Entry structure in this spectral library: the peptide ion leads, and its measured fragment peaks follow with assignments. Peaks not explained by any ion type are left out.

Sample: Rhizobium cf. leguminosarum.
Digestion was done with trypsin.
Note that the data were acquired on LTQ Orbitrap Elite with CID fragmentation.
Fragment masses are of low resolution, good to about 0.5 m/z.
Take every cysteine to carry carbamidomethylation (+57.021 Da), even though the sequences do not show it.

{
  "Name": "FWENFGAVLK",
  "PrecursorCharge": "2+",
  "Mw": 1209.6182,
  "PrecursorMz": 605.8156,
  "peaks": [[306.0, 15, "a2"], [334.0, 37, "b2"], [430.2, 3, "y4"], [463.1, 9, "b3"], [464.0, 4, "b3 M+1"], [487.2, 15, "y5"], [488.2, 3, "y5 M+1"], [532.1, 15, "y9^2"], [577.2, 3, "b4"], [597.0, 11, "parent-H2O^2"], [634.3, 9, "y6"], [635.3, 2, "y6 M+1"], [724.2, 4, "b5"], [748.3, 30, "y7"], [749.4, 7, "y7 M+1"], [764.2, 3, "b6-NH3"], [835.2, 3, "b7-NH3"], [852.2, 4, "b7"], [859.4, 4, "y8-H2O"], [877.4, 100, "y8"], [878.4, 38, "y8 M+1"], [934.2, 5, "b8-NH3"], [951.4, 3, "b8"], [1063.4, 3, "y9"], [1064.4, 6, "b9"]]
}
Probability correct: 99%

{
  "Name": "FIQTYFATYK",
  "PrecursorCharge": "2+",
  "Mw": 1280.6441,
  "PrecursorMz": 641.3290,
  "peaks": [[232.9, 27, "a2"], [260.9, 23, "b2"], [389.0, 21, "b3"], [411.0, 12, "y3"], [482.1, 9, "y4"], [490.0, 10, "b4"], [502.1, 41, "y8-H2O^2"], [511.1, 39, "y8^2"], [567.7, 6, "y9^2"], [629.2, 34, "y5"], [630.1, 9, "y5 M+1"], [632.3, 73, "parent-H2O^2"], [653.1, 4, "b5"], [792.3, 20, "y6"], [793.3, 8, "y6 M+1"], [800.4, 4, "b6"], [871.2, 5, "b7"], [893.3, 61, "y7"], [894.2, 26, "y7 M+1"], [1003.4, 17, "y8-H2O"], [1021.4, 100, "y8"], [1022.4, 39, "y8 M+1"], [1135.5, 7, "b9"]]
}
Probability correct: 99%

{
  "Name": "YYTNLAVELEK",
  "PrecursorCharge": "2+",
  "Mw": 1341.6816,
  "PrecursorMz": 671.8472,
  "peaks": [[275.9, 3, "y2"], [298.9, 30, "a2"], [326.9, 16, "b2"], [389.1, 4, "y3"], [428.0, 7, "b3"], [499.7, 8, "y9-H2O^2"], [518.2, 24, "y4"], [519.1, 4, "y4 M+1"], [524.0, 3, "b4-H2O"], [525.0, 4, "b4-NH3"], [542.1, 4, "b4"], [617.2, 22, "y5"], [618.2, 4, "y5 M+1"], [627.1, 5, "a5"], [637.0, 6, "b5-H2O"], [638.2, 9, "b5-NH3"], [655.1, 16, "b5"], [656.1, 5, "b5 M+1"], [662.7, 100, "parent-H2O^2"], [688.2, 54, "y6"], [689.2, 15, "y6 M+1"], [709.2, 6, "b6-NH3"], [710.1, 3, "b6-NH3 M+1"], [726.2, 9, "b6"], [801.4, 9, "y7"], [802.2, 3, "y7 M+1"], [807.2, 5, "b7-H2O"], [808.2, 9, "b7-NH3"], [825.2, 8, "b7"], [915.4, 17, "y8"], [916.4, 6, "y8 M+1"], [937.3, 3, "b8-NH3"], [998.3, 5, "y9-H2O"], [1016.4, 71, "y9"], [1017.4, 35, "y9 M+1"]]
}
Probability correct: 99%

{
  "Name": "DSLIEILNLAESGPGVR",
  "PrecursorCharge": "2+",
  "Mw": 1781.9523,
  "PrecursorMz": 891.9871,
  "peaks": [[428.1, 100, "y4"], [485.0, 64, "y5"], [486.1, 17, "y5 M+1"], [558.0, 16, "b5"], [572.0, 92, "y6"], [573.1, 26, "y6 M+1"], [653.2, 15, "b6-H2O"], [671.1, 37, "b6"], [683.2, 28, "y7-H2O"], [701.1, 75, "y7"], [702.3, 24, "y7 M+1"], [754.2, 19, "y8-H2O"], [772.2, 56, "y8"], [773.2, 21, "y8 M+1"], [784.1, 55, "b7"], [867.2, 11, "y9-H2O"], [882.7, 16, "parent-H2O^2"], [885.3, 12, "y9"], [982.3, 12, "y10-NH3"], [993.3, 14, "b9-H2O"], [999.3, 59, "y10"], [1000.3, 29, "y10 M+1"], [1011.4, 87, "b9"], [1012.3, 32, "b9 M+1"], [1065.3, 19, "b10-NH3"], [1082.4, 68, "b10"], [1083.4, 40, "b10 M+1"], [1112.3, 49, "y11"], [1113.2, 16, "y11 M+1"], [1211.4, 79, "b11"], [1225.4, 27, "y12"], [1298.5, 64, "b12"], [1299.4, 30, "b12 M+1"], [1337.4, 44, "b13-H2O"], [1354.5, 18, "y13"], [1355.6, 41, "b13"], [1356.5, 28, "b13 M+1"], [1608.6, 35, "b16"], [1609.6, 37, "b16 M+1"]]
}
Probability correct: 90%

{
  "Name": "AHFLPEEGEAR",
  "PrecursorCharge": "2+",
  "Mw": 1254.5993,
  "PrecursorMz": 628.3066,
  "peaks": [[208.9, 23, "b2"], [245.9, 5, "y2"], [338.0, 8, "b3-H2O"], [356.0, 62, "b3"], [357.0, 11, "b3 M+1"], [432.0, 2, "y4"], [451.2, 2, "b4-H2O"], [469.1, 36, "b4"], [470.1, 8, "b4 M+1"], [561.2, 5, "y5"], [562.1, 1, "y5 M+1"], [592.7, 9, "y10^2"], [619.2, 9, "parent-H2O^2"], [695.3, 2, "b6"], [787.3, 100, "y7"], [788.2, 40, "y7 M+1"], [824.3, 3, "b7"], [825.3, 1, "b7 M+1"], [900.4, 46, "y8"], [901.4, 15, "y8 M+1"], [1010.4, 6, "b9"], [1011.4, 3, "b9 M+1"], [1047.4, 66, "y9"], [1048.5, 31, "y9 M+1"]]
}
Probability correct: 99%